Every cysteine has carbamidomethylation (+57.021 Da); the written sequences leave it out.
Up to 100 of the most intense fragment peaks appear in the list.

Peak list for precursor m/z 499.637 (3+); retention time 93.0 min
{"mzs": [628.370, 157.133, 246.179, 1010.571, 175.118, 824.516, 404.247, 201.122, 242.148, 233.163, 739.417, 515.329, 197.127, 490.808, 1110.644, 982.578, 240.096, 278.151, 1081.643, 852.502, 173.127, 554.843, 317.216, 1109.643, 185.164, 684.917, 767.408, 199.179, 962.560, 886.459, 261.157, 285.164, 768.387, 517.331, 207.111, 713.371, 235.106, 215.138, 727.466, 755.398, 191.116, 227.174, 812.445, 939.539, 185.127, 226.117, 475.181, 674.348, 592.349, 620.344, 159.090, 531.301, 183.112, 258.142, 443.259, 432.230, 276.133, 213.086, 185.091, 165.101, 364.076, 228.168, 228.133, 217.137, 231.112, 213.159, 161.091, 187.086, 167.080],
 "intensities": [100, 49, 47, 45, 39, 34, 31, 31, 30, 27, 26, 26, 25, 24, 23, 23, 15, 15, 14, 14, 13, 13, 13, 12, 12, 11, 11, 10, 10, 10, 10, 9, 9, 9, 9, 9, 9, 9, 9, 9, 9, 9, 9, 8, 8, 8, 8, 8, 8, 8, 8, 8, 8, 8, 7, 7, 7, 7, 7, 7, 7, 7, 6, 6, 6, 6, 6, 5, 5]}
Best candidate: GAIFQRPPLISAVK
Conf.: very high, 99%
Molecular formula: C70H117N19O17
Monoisotopic mass: 1495.8875 Da
Explained intensity: 33%
Neutral mass: 1495.889 Da
Labelled peaks: y2 at 246.179, y3 at 317.216, y4 at 404.247, y5 at 517.331, y7 at 727.466, y8 at 824.516, y9++ at 490.808, y10++ at 554.843, y11++ at 628.370, y12++ at 684.917, b3 at 242.148, y2-H2O at 228.168, internal-SAV at 258.142, internal-FQR at 432.230

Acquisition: The protease here was trypsin. Instrument for these spectra: Q Exactive.